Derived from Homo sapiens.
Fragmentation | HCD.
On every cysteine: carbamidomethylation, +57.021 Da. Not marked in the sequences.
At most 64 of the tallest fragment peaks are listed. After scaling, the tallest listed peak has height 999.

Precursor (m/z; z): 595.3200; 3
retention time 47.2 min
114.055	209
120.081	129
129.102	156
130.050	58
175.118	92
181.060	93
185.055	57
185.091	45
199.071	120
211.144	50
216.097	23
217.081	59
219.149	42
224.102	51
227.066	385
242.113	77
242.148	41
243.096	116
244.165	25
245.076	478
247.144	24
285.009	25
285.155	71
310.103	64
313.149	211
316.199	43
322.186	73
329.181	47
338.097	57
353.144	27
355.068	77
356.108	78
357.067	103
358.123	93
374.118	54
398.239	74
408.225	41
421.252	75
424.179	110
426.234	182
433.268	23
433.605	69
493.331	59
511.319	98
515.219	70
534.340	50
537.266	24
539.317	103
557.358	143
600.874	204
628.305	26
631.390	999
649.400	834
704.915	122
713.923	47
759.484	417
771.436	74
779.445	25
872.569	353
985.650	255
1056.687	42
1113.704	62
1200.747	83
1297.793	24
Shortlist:
* (+42.01)-AEDEPSGALLKPLVFR 0.99
Error: -7.5 ppm | Cleavages seen: 15 of 15 | From protein: Probable tubulin polyglutamylase TTLL2 (TTLL2, Q9BWV7) | Residues: 75-90 | Protein's organism: Homo sapiens | Neutral mass: 1782.938 Da | Order not shown by the fragments: none
Marked peaks:
- 114.055: b1
- 120.081: F immonium
- 175.118: y1
- 185.091: internal PS
- 211.144: internal PL
- 216.097: internal SGA
- 217.081: internal ED-CO
- 219.149: internal VF-CO
- 224.102: internal PSG-H2O
- 227.066: internal ED-H2O
- 242.113: internal PSG
- 242.148: internal GAL
- 243.096: b2
- 245.076: internal ED
- 247.144: internal VF
- 313.149: internal PSGA
- 316.199: y5++
- 322.186: y2
- 329.181: internal SGAL
- 356.108: internal EDE-H2O
- 358.123: b3
- 374.118: internal EDE
- 421.252: y3
- 426.234: internal PSGAL
- 493.331: y8++
- 534.340: y4
- 539.317: internal PSGALL
- 557.358: y10++
- 600.874: y11++
- 631.390: y5
- 649.400: y12++
- 704.915: y13-H2O++
- 713.923: y13++
- 759.484: y6
- 771.436: y14++
- 872.569: y7
- 985.650: y8
- 1056.687: y9
- 1113.704: y10
- 1200.747: y11
- 1297.793: y12